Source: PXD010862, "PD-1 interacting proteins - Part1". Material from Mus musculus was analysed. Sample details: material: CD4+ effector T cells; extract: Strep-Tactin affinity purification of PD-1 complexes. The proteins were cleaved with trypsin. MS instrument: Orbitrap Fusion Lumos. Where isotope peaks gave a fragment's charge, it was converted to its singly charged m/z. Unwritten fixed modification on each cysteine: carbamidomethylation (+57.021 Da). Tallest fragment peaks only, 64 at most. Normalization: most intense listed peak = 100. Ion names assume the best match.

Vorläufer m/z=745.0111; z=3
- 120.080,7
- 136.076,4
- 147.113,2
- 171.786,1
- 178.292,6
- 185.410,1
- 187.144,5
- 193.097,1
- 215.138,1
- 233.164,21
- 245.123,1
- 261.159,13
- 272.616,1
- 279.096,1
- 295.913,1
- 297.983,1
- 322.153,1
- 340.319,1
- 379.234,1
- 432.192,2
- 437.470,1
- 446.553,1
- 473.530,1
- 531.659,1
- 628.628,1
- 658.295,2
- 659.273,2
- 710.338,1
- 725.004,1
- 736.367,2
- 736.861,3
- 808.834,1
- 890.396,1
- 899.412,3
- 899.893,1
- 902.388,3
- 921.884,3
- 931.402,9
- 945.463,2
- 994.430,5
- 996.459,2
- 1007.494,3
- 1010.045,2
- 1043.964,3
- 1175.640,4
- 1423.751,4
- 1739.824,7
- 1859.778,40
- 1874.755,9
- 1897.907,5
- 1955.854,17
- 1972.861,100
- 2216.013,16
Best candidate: unknown
Observed mass: 2232.011 Da